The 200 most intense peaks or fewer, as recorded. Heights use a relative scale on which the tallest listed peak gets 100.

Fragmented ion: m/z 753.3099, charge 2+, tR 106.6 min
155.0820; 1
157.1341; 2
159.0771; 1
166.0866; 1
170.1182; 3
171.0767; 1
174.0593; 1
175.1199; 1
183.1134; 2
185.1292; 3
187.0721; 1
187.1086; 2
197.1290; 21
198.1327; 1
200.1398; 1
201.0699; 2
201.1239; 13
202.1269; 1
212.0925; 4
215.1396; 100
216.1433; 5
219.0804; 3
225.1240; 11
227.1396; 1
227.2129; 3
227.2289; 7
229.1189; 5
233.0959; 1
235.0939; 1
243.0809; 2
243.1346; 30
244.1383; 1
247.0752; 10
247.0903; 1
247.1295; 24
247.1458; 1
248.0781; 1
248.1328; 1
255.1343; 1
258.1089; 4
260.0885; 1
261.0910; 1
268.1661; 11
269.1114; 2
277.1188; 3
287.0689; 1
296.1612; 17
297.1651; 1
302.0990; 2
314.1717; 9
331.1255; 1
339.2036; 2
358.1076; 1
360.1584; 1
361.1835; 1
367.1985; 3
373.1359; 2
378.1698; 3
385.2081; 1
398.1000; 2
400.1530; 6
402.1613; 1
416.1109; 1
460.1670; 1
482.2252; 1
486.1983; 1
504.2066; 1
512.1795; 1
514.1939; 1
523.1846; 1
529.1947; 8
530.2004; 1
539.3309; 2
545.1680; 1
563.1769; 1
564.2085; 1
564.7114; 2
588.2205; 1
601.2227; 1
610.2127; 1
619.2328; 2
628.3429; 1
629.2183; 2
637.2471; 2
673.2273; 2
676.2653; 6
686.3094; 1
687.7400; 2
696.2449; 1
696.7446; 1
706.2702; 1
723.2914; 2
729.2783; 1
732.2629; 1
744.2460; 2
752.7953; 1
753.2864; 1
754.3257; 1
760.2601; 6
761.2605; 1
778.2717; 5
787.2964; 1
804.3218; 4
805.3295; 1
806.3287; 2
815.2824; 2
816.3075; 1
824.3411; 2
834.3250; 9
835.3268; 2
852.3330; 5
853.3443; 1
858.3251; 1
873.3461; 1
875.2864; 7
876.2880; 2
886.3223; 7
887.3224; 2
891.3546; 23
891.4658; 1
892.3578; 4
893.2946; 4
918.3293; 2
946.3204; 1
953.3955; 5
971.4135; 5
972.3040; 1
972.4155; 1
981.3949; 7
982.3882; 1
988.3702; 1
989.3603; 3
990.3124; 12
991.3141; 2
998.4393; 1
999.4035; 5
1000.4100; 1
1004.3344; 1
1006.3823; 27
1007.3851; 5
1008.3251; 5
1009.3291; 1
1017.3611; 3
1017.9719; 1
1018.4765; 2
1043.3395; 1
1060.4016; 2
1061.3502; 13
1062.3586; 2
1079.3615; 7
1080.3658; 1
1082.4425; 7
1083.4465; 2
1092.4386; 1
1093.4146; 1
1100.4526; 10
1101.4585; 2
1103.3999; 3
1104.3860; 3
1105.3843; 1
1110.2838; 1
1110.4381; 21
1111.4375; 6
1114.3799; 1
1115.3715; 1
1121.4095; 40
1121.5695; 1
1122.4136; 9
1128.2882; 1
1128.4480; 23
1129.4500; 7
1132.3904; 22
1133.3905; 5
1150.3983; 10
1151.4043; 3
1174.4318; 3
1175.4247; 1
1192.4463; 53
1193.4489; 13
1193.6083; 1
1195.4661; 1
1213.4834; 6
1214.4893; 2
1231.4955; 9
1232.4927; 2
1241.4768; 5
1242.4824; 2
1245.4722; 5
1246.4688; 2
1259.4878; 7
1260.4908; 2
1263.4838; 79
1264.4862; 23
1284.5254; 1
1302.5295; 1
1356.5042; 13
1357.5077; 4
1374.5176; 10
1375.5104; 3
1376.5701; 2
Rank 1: ELAADDSQFEMDI and a sodium ion in place of a proton (+21.982 Da), position not fixed by the fragments
Chance of being right: 0.90
Protein: Eukaryotic translation initiation factor 4E-binding protein 3-like (eif4ebp3l, Q98TT6)
Position in protein: 100-112
Organism: Danio rerio
Peak labels: y2 at 247.13, y3 at 378.17, y4 at 529.19, y5 at 676.27, y6 at 804.32, y7 at 891.35, y8 at 1006.38, y9 at 1121.41, y10 at 1192.45, y11 at 1263.48, y12 at 1376.57, b2 at 243.13, b3 at 314.17, b4 at 385.21, b10 at 1128.45, b11 at 1259.49, b12 at 1374.52, y2-H2O at 229.12, y3-H2O at 360.16, y6-NH3 at 787.30, y7-H2O at 873.35, y8-H2O at 988.37, y8-NH3 at 989.36, y9-H2O at 1103.40, y9-NH3 at 1104.39, y10-H2O at 1174.43, y11-H2O at 1245.47, b2-H2O at 225.12, b3-H2O at 296.16, b4-H2O at 367.20, b5-H2O at 482.23, b10-H2O at 1110.44, b11-H2O at 1241.48, b12-H2O at 1356.50, a2 at 215.14, a10 at 1100.45, a11 at 1231.50, int(LA-CO) at 157.13, int(AD-CO) at 159.08, int(LA) at 185.13, int(AD) at 187.07, int(MD-CO) at 219.08, int(MD) at 247.08, int(AAD) at 258.11, int(ADD) at 302.10, int(DSQ) at 331.13, int(AADD) at 373.14, int(E(na)MD) at 398.10, int(SQFE(na)) at 514.19, int(FE(na)MD) at 545.17, a2 13C at 216.14, b2 13C at 244.14, y2 13C at 248.13, b3-H2O 13C at 297.17, y4 13C at 530.20, y6 13C at 805.33, y7 13C at 892.36, y8 13C at 1007.39, a10 13C at 1101.46, y9-NH3 13C at 1105.38, b10-H2O 13C at 1111.44, y9 13C at 1122.41, b10 13C at 1129.45, y10 13C at 1193.45, a11 13C at 1232.49, b11-H2O 13C at 1242.48, y11-H2O 13C at 1246.47, b11 13C at 1260.49, y11 13C at 1264.49, b12-H2O 13C at 1357.51, b12 13C at 1375.51

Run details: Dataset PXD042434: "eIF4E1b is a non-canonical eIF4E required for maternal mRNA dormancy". Material from Danio rerio was analysed. Digestion of the proteins employed trypsin. Fragmentation method: HCD.